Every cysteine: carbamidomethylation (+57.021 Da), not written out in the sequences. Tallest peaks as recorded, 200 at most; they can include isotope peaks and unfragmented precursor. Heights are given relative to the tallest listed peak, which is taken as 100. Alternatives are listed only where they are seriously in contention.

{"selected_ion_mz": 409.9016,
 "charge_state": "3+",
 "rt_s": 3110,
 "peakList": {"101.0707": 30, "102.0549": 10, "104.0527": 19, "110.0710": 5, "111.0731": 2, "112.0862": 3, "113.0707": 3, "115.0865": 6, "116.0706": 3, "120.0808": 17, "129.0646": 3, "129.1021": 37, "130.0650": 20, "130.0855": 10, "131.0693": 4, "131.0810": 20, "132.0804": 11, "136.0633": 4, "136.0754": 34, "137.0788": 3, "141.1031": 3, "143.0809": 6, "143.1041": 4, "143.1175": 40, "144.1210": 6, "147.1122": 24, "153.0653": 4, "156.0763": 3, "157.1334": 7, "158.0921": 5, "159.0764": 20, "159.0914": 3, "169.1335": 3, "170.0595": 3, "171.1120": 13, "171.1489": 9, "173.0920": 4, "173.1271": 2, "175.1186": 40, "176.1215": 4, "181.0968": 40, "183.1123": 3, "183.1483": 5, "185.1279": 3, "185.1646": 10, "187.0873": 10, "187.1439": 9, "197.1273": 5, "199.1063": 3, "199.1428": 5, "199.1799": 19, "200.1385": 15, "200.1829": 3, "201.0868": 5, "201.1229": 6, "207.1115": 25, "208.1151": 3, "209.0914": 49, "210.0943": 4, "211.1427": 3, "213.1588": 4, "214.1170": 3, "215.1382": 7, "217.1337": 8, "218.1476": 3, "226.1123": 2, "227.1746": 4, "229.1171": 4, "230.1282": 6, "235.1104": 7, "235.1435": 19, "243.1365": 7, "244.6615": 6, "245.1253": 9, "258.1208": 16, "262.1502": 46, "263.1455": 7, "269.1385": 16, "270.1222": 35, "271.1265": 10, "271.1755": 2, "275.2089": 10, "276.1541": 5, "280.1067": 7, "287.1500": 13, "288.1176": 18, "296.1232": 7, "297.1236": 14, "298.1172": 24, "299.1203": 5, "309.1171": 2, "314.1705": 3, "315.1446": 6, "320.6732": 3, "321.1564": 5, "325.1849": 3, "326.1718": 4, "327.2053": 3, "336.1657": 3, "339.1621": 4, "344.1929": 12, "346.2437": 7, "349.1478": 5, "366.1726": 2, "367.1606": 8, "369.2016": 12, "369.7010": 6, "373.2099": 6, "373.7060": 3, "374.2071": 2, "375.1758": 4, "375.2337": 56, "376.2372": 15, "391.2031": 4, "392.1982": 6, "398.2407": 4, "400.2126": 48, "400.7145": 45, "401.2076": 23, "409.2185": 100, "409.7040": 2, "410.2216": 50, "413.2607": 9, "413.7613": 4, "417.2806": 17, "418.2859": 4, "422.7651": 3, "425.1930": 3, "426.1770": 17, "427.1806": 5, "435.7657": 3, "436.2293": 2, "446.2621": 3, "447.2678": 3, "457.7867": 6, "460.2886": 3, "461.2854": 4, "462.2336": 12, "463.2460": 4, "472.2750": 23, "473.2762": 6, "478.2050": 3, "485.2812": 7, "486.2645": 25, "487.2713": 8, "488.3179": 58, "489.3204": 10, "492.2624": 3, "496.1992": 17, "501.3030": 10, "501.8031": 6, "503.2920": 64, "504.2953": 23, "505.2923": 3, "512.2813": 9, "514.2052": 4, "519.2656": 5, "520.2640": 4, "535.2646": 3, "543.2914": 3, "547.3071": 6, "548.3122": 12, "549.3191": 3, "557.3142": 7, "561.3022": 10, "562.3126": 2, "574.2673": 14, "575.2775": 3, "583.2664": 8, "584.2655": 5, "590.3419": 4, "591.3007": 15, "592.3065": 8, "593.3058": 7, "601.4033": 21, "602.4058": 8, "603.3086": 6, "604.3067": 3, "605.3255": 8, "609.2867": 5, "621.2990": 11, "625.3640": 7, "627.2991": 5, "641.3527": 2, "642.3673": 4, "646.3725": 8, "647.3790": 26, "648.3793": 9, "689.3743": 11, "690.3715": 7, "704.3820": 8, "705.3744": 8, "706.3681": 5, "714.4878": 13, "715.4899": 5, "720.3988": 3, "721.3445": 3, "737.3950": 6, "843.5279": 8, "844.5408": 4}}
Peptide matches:
1. EPSAELIAAAKK (99%)
Mods: none | Theoretical neutral mass: 1226.6871 Da | Precursor error: -3.3 ppm | Intensity explained: 18% | Precursor neutral mass: 1226.683 Da | Order not shown by the fragments: E1-P2
Identified fragments:
| m/z | ion |
|---|---|
| 102.0549 | a1 |
| 129.1021 | y1-H2O |
| 130.0855 | y1-NH3 |
| 147.1122 | y1 |
| 199.1063 | a2 |
| 209.0914 | b2-H2O |
| 210.0943 | b2-H2O M+1 |
| 244.6615 | y5++ |
| 275.2089 | y2 |
| 296.1232 | b3-H2O |
| 346.2437 | y3 |
| 367.1606 | b4-H2O |
| 413.2607 | y8-H2O++ |
| 413.7613 | y8-H2O++ M+1 |
| 417.2806 | y4 |
| 418.2859 | y4 M+1 |
| 457.7867 | y9++ |
| 488.3179 | y5 |
| 489.3204 | y5 M+1 |
| 496.1992 | b5-H2O |
| 501.3030 | y10++ |
| 501.8031 | y10++ M+1 |
| 601.4033 | y6 |
| 602.4058 | y6 M+1 |
| 609.2867 | b6-H2O |
| 627.2991 | b6 |
| 714.4878 | y7 |
| 715.4899 | y7 M+1 |
| 843.5279 | y8 |

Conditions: The proteins had been digested by trypsin. For these measurements the instrument was Orbitrap Exploris 480 and fragmentation was done by HCD.